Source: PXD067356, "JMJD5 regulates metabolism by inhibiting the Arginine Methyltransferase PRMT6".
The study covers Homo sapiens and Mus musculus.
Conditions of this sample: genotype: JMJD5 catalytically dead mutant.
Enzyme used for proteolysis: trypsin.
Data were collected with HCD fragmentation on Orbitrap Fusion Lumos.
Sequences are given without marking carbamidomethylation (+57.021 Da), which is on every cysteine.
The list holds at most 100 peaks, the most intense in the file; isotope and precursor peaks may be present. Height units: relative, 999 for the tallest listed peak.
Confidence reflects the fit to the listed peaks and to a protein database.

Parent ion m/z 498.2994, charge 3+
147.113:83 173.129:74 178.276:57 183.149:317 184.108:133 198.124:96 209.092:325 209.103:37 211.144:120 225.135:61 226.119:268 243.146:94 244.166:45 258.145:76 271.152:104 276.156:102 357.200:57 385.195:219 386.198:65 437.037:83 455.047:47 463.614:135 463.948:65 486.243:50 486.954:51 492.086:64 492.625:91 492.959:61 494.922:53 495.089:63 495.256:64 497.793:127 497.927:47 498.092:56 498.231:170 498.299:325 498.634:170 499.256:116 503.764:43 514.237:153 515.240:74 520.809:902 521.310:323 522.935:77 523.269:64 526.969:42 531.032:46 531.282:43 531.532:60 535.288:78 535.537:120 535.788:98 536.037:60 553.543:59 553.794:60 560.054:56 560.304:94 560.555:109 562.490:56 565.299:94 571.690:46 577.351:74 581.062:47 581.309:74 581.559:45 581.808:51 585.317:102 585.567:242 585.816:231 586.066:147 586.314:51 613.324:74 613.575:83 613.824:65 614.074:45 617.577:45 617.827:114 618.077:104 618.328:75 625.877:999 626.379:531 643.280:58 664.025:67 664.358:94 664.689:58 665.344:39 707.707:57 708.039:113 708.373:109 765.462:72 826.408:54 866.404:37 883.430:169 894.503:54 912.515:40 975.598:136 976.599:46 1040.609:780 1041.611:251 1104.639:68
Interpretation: NKPIPALRVVEEK (very strong, 99%)
Modifications: none
Formula: C67H117N19O19
Calculated mass: 1491.8773 Da
Precursor mass error: -0.6 ppm
Share of listed intensity explained: 42%
Source protein: La-related protein 7 (LARP7, Q4G0J3)
Position in protein: 206-218
Measured neutral mass: 1491.876 Da
Assignments: [(625.877, "y11^2"), (520.809, "y9^2"), (1040.609, "y9"), (626.379, "y11^2+i"), (498.299, "p^3"), (521.310, "y9^2+i"), (226.119, "b2-NH3"), (1041.611, "y9+i"), (498.634, "p^3+i"), (276.156, "y2"), (243.146, "b2"), (492.625, "p-NH3^3"), (147.113, "y1"), (258.145, "y2-H2O"), (577.351, "y10^2"), (225.135, "b2-H2O"), (492.959, "p-NH3^3+i")]